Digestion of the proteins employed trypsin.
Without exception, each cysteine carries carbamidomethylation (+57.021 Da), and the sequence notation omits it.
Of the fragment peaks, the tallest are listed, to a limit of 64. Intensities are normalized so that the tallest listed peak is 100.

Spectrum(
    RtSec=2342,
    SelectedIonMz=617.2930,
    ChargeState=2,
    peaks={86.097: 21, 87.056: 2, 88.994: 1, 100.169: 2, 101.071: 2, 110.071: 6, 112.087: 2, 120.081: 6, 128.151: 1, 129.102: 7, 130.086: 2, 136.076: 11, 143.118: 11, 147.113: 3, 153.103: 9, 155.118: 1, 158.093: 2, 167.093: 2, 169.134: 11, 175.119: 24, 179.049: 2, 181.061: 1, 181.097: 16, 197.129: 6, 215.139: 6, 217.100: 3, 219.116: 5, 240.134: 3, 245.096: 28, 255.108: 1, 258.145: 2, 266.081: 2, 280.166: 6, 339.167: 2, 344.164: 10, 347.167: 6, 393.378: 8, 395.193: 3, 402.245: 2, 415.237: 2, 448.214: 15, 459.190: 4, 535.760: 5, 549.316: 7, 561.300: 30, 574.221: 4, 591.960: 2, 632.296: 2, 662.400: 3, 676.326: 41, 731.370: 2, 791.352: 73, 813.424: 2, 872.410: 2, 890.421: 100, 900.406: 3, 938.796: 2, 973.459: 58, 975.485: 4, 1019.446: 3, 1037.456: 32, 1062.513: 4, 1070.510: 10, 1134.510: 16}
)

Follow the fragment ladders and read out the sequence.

The precursor, m/z 617.2930 with charge state 2+, has neutral mass 1232.571 Da.

Series: y; read from: C-terminus; start: water plus a proton (19.018):
y1 175.119: +156.101 = R
y3 347.167: +172.048 = a gap that could be D + G
y4 448.214: +101.047 = T
y5 561.300: +113.086 = L/I
y6 676.326: +115.026 = D
y7 791.352: +115.026 = D
y8 890.421: +99.069 = V
y9 1037.456: +147.035 = M(+15.99)
y10 1134.510: +97.054 = P
Intact peptide (MH+) less the final y ion: 99.07 = V

Beginning at a proton (1.007), read the b ions from the N-terminus:
b2 197.129: +196.122 = a gap that could be P + V
b3 344.164: +147.035 = M(+15.99)

Putting the steps together: VPM[+15.9949]VDDLT[172.048 Da]R. This is not a full sequence. L stands for leucine or isoleucine, which have the same mass.

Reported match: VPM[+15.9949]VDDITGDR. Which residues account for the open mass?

172.048 Da is GD, whose residues add up to 172.048.
Its calculated mass is 1232.571 Da, and the precursor gives 1232.571.

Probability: 0.99
What each peak is:
* 86.097 = imm(L/I)
* 112.087 = imm(R-NH3)
* 158.093 = y1-NH3
* 169.134 = a2
* 175.119 = y1
* 197.129 = b2
* 215.139 = internal IT
* 217.100 = internal PM[+15.9949]-CO
* 245.096 = internal PM[+15.9949]
* 280.166 = b3-CH4SO
* 344.164 = b3
* 347.167 = y3
* 448.214 = y4
* 459.190 = internal PM[+15.9949]VD
* 561.300 = y5
* 574.221 = internal PM[+15.9949]VDD
* 676.326 = y6
* 791.352 = y7
* 872.410 = y8-H2O
* 890.421 = y8
* 973.459 = y9-CH4SO
* 1019.446 = y9-H2O
* 1037.456 = y9
* 1070.510 = y10-CH4SO
* 1134.510 = y10